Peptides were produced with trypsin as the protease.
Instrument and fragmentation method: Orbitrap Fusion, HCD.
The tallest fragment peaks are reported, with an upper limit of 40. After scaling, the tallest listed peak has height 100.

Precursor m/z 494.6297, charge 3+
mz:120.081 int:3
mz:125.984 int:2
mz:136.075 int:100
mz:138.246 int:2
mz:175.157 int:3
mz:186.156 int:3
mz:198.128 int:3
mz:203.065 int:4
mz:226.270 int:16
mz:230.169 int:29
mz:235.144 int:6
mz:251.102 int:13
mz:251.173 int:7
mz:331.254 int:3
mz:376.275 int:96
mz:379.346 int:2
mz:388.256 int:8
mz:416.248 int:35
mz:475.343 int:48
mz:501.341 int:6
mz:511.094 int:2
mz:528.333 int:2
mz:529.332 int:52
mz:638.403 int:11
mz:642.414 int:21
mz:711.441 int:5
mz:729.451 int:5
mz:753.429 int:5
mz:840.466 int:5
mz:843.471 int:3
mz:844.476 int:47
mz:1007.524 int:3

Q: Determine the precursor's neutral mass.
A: By the relation M = (m/z − 1.00728) × 3, M is 1480.867 Da.

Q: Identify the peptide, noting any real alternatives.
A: (+229.16)-WLLSDYVK(+229.16)
Chance of being right: 99%

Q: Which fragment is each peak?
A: [(136.075, "imm Y"), (203.065, "SD internal"), (230.169, "whole tag"), (376.275, "y_1"), (388.256, "a_1"), (416.248, "b_1"), (475.343, "y_2"), (501.341, "a_2"), (529.332, "b_2"), (638.403, "y_3"), (642.414, "b_3"), (711.441, "b_4-H2O"), (729.451, "b_4"), (753.429, "y_4"), (840.466, "y_5"), (844.476, "b_5"), (1007.524, "b_6")]